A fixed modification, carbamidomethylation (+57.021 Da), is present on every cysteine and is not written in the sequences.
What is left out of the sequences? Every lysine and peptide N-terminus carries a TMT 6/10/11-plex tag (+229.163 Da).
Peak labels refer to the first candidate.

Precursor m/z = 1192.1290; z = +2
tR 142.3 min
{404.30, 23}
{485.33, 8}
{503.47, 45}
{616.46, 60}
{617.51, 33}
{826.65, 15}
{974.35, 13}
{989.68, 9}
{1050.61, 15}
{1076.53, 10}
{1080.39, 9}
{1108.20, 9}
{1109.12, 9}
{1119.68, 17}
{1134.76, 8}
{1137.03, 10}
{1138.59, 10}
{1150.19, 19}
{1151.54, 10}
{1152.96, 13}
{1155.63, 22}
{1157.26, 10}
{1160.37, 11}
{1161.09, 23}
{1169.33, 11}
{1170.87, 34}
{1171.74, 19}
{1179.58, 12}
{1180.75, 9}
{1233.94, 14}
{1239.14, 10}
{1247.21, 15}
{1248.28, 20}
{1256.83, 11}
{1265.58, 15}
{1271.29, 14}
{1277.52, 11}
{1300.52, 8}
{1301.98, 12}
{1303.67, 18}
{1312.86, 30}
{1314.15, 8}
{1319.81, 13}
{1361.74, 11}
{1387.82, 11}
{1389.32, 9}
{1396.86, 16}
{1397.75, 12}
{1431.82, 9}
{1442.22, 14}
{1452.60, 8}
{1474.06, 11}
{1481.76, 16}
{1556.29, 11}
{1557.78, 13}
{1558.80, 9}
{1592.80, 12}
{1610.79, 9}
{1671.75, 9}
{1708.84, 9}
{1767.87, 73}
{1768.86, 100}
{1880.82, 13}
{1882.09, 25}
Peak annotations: 404.30 [b2]; 485.33 [b3-H2O]; 503.47 [b3]; 616.46 [b4]; 826.65 [b6]; 989.68 [b7]; 1050.61 [y8]; 1151.54 [y9]; 1265.58 [y10]; 1557.78 [y12]; 1558.80 [y12 M+1]; 1767.87 [y14]; 1768.86 [y14 M+1]; 1880.82 [y15]
Proposed peptide: SSVLPLYENTFQELQVMR 90%
Modified residues: only the fixed ones
Molecular formula: C104[13C]4H172N25[15N]O32S
Calculated mass: 2382.2456 Da
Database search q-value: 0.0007
Source protein: Protein ITPRID2 (ITPRID2, P28290)
Location: 948-965
Protein's organism: Homo sapiens
Order not fixed by the main ion series: S1-S2, P5-L6, F11-R18

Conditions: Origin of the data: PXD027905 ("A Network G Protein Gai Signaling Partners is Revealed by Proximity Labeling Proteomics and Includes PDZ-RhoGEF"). Taxon: Homo sapiens. The sample was digested using trypsin. Peptides were fragmented with CID and the spectra were recorded on Orbitrap Fusion. Fragments were measured at unit resolution, so match them within 0.5 m/z.